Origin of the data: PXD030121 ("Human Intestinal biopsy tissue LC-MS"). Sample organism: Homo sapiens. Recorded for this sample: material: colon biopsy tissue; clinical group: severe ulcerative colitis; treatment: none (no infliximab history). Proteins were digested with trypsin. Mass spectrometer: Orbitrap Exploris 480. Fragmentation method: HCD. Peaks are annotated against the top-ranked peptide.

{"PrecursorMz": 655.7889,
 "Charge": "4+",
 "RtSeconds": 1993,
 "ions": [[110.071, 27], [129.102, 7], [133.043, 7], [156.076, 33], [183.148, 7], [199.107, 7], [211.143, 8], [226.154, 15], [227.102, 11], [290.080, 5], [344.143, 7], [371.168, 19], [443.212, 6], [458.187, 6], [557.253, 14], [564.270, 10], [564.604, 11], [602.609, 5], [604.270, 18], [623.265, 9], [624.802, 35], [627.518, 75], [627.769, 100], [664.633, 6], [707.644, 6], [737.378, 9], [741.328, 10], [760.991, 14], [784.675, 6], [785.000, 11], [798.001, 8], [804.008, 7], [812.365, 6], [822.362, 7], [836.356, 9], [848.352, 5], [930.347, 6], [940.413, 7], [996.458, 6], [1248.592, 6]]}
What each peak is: 627.769 (y22 4+ isotope) | 627.518 (y22 4+) | 624.802 (y11 2+) | 156.076 (y1) | 110.071 (H immonium) | 371.168 (y6 2+) | 604.270 (y5) | 226.154 (int(PK)) | 760.991 (y20 3+) | 227.102 (int(PE)) | 564.604 (y15 3+ isotope) | 741.328 (y6) | 564.270 (y15 3+) | 737.378 (y13 2+) | 836.356 (y22 3+) | 211.143 (b2) | 183.148 (a2) | 133.043 (C(cam) immonium) | 199.107 (int(PE-CO)) | 804.008 (y21 3+) | 822.362 (b22 3+) | 940.413 (b17 2+) | 664.633 (y18 3+) | 1248.592 (y11) | 812.365 (y7) | 930.347 (b8) | 707.644 (y19 3+) | 848.352 (b15 2+) | 602.609 (y16 3+) | 290.080 (int(EC(cam)))
Likeliest peptide: LPEC(cam)EADDGC(cam)PKPPEIAHGYVEH 99%
PTMs: carbamidomethylation on C4 and carbamidomethylation on C10; Error: -4.0 ppm; Matched intensity: 86%; Backbone bonds with an ion: 14 of 22; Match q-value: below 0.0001; Species: Homo sapiens; Measured neutral mass: 2619.126 Da; Stretches of unproven order: A6-D7, G9-C10, P11-K12, P13-E15, G19-E22